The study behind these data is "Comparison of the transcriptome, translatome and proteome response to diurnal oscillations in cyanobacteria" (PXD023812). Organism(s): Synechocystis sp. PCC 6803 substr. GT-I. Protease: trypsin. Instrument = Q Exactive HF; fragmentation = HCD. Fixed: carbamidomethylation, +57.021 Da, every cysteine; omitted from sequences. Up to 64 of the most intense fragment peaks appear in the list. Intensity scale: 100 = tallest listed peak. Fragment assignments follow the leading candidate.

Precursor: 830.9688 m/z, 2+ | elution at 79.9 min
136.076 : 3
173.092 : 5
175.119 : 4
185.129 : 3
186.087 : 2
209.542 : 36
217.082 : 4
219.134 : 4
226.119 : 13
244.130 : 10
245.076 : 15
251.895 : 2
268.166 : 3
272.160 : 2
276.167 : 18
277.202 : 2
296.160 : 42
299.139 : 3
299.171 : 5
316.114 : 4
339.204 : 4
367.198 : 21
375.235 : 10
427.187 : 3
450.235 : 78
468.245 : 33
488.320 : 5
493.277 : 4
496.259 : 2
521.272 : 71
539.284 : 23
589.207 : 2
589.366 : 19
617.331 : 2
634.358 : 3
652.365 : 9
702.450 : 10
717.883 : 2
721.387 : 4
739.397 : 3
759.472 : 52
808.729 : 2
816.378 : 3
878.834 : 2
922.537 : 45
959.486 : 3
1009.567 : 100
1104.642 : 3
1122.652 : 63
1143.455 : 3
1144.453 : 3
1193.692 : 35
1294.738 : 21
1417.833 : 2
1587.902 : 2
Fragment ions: {"136.08": "immonium Y", "173.09": "int AT", "175.12": "y1", "185.13": "int IA", "226.12": "int AAT-H2O", "244.13": "int AAT", "268.17": "a3", "272.16": "int ALS", "276.17": "y2", "296.16": "b3", "339.20": "a4", "367.20": "b4", "375.24": "y3", "450.24": "b5-H2O", "468.25": "b5", "488.32": "y4", "521.27": "b6-H2O", "539.28": "b6", "589.37": "y5", "634.36": "b7-H2O", "652.37": "b7", "702.45": "y6", "721.39": "b8-H2O", "739.40": "b8", "759.47": "y7", "922.54": "y8", "959.49": "b10", "1009.57": "y9", "1104.64": "y10-H2O", "1122.65": "y10", "1193.69": "y11", "1294.74": "y12"}
Best match: (pyro)-QIAATALSYGLTLVTR - secure, 99%
PTMs: cyclisation to pyroglutamate on the N-terminus
Molecular formula: C75H125N19O23
Mass error: +2.1 ppm
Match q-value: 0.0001
Protein: Ribonuclease VapC (vapC, Q6ZEJ5)
Location: 107-122
Taxon: Synechocystis sp.
Precursor neutral mass: 1659.923 Da